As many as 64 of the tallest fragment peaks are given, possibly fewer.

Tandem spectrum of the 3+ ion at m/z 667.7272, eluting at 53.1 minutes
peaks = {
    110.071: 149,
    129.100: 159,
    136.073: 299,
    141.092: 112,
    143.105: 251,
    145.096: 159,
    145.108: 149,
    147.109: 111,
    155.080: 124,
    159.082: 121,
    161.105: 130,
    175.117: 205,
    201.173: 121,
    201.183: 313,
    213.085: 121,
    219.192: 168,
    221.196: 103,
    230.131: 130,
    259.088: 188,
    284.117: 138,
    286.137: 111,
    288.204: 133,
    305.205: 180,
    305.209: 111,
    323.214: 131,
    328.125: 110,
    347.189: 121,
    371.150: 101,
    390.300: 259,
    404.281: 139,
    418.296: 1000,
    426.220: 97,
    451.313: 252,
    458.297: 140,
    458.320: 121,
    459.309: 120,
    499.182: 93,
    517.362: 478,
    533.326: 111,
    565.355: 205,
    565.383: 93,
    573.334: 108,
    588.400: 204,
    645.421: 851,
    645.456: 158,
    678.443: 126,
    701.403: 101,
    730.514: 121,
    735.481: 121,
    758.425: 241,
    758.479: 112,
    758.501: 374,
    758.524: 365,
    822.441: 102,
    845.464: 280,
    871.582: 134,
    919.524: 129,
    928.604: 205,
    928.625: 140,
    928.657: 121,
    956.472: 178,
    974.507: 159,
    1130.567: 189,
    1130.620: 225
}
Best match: [iTRAQ8plex]-LVAGLLGVESGQDAVIR
Probability: 99%
PTMs: an iTRAQ 8-plex tag on the N-terminus
Monoisotopic mass: 2000.1573 Da
Explained intensity: 44%
Measured neutral mass: 2000.160 Da
Order not fixed by the main ion series: D13-V15
Fragment matches: 418.296 (b1); 645.421 (b4); 517.362 (b2); 758.501 (b5); 845.464 (y8); 390.300 (a1); 758.425 (y7); 175.117 (y1); 928.604 (b7); 588.400 (b3); 1130.567 (y11); 956.472 (y9-H2O); 974.507 (y9); 871.582 (b6); 288.204 (y2); 730.514 (a5); 286.137 (internal GVE); 573.334 (y5); 701.403 (y6)

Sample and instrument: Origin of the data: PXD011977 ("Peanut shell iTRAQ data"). In terms of species, the sample is from Arachis hypogaea. Sample details: run type: fraction series; material: shell; extract: high-pH reversed-phase peptide fraction; itraq channels: mixed treatment conditions. Enzyme used for proteolysis: trypsin. Data acquired on TripleTOF 5600.